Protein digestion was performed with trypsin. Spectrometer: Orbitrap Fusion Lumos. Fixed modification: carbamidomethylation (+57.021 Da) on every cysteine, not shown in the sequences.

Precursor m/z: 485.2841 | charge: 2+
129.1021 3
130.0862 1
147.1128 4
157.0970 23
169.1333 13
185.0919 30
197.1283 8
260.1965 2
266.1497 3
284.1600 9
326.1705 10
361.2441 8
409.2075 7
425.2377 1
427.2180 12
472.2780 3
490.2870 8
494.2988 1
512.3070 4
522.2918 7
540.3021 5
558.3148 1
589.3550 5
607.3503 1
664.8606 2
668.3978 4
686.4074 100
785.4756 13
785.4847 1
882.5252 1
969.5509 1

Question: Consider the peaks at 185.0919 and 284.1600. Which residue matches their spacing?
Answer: Observed difference: 99.0681. Matching residue: valine (V). Residue mass: 99.0684.

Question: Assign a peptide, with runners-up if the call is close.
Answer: SPVPVETLK [0.99]

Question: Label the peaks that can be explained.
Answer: y1-18 129.10; y1-17 130.09; y1 147.11; a2 157.10; int. PV-28 169.13; b2 185.09; int. PV 197.13; y2 260.20; b3-18 266.15; b3 284.16; int. PVE 326.17; y3 361.24; int. VPVE 425.24; int. PVET 427.22; y4-18 472.28; y4 490.29; int. PVPVE 522.29; int. PVETL 540.30; y5 589.36; y6-18 668.40; y6 686.41; y7 785.48; y8 882.53

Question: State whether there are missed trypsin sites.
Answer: There are none.

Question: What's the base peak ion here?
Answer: The m/z 686.4074 peak is y6, meaning the last 6 residues (PVETLK), charge 1+.

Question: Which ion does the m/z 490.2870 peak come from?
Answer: mz=490.2870; ion=y4; description=the last 4 residues (ETLK), charge 1+